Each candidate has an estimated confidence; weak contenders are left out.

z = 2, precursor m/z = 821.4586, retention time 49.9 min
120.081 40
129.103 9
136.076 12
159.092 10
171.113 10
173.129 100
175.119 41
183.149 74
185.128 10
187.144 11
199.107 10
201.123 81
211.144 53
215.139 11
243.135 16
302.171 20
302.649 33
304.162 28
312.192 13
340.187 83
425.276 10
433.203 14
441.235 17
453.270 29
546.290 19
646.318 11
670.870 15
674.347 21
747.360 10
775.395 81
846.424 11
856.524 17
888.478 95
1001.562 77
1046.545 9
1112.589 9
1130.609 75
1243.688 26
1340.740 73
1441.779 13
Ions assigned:
171.113	int(TP-28)
173.129	a2
175.119	y1
183.149	int(PL-28)
187.144	int(IT-28)
199.107	int(TP)
201.123	b2
211.144	int(PL)
215.139	int(IT)
243.135	int(LE)
302.171	b3
304.162	y2
312.192	int(ITP)
340.187	int(PLE)
425.276	int(ITPL)
433.203	y3
441.235	int(TPLE)
453.270	int(PLEI)
546.290	y4
670.870	y11^2
674.347	y5
775.395	y6
888.478	y7
1001.562	y8
1112.589	y9-18
1130.609	y9
1243.688	y10
1340.740	y11
1441.779	y12
First choice: SITPLEILTQLEER (99%)
Mods: none; Error: +2.5 ppm; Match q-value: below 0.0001; Protein's organism: Echinococcus multilocularis; Neutral mass: 1640.903 Da

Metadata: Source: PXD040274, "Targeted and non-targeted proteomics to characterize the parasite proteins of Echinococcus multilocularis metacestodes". The sample material stems from Echinococcus multilocularis. The study characterises the proteome of in vitro grown Echinococcus multilocularis metacestodes, comparing vesicle tissue, vesicle fluid and conditioned culture medium, plus vesicle fluid from infected mice, and uses targeted proteomics to follow uptake of HA-tagged antigen B subunits. The sample: material: metacestode vesicle tissue; method: nanoLC C18, Q Exactive, data-dependent label-free. Protease for the digest: trypsin. Fragmentation technique: HCD.